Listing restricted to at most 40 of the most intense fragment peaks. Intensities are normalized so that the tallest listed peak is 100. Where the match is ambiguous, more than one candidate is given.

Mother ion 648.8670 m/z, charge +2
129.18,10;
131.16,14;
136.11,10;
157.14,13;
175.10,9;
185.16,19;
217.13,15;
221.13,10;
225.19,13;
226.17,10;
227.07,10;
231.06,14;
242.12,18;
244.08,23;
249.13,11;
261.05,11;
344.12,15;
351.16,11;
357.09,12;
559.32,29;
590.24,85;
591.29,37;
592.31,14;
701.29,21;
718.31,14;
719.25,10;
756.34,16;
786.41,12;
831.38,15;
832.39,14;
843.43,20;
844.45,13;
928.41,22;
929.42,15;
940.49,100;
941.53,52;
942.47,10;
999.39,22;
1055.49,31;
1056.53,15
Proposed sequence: IQDPGNLGTIIR - very high
Elemental formula: C56H97N17O18 | Mass error: -0.2 ppm | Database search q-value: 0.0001 | Precursor neutral mass: 1295.719 Da | Stretches of unproven order: I1-Q2, N6-L7, G8-I11
Assigned peaks: y1 (175.10) | y5 (559.32) | y7 (786.41) | y8 (843.43) | y9 (940.49) | y10 (1055.49) | b2 (242.12) | b3 (357.09) | y1-H2O (157.14) | b2-NH3 (225.19) | y8 isotope (844.45) | y9 isotope (941.53) | y10 isotope (1056.53)

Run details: The sample comes from Trichodesmium erythraeum IMS101. Conditions of this sample: strain: IMS101. The protein sample was treated with trypsin for digestion. The spectra were recorded on Orbitrap Fusion. Fragment masses are of low resolution, good to about 0.5 m/z.